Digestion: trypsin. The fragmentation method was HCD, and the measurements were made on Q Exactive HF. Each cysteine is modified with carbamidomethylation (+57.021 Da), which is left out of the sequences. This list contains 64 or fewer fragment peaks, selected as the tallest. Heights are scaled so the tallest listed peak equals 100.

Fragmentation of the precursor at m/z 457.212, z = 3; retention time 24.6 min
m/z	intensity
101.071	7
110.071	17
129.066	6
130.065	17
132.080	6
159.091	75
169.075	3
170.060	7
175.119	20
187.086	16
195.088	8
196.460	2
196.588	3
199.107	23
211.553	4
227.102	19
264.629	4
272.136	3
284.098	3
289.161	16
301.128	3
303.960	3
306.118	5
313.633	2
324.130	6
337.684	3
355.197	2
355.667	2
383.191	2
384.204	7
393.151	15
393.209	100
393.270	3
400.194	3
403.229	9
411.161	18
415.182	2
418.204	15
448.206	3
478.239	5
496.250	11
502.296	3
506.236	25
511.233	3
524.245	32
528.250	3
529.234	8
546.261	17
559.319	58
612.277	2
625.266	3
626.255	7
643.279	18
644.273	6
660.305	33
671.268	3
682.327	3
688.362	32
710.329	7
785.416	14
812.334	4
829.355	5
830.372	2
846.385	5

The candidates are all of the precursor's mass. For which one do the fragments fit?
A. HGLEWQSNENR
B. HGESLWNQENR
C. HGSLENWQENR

The answer is B.

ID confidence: very strong
Annotated peaks:
175.119  y1
289.161  y2
418.204  y3
546.261  y4
660.305  y5
846.385  y6
195.088  b2
324.130  b3
411.161  b4
524.245  b5
710.329  b6
355.667  b6++
272.136  y2-NH3
400.194  y3-H2O
528.250  y4-H2O
529.234  y4-NH3
264.629  y4-H2O++
643.279  y5-NH3
829.355  y6-NH3
415.182  y6-NH3++
306.118  b3-H2O
393.151  b4-H2O
506.236  b5-H2O
496.250  a5
682.327  a6
301.128  internal WN
101.071  imm(Q)
110.071  imm(H)
159.091  imm(W)
Likely interfering peptide: GAPEGVIDR, 2+, precursor 457.24. Ions: b2 129.066, y3 403.229, y4 502.296, y5 559.319, y6 688.362, y7 785.416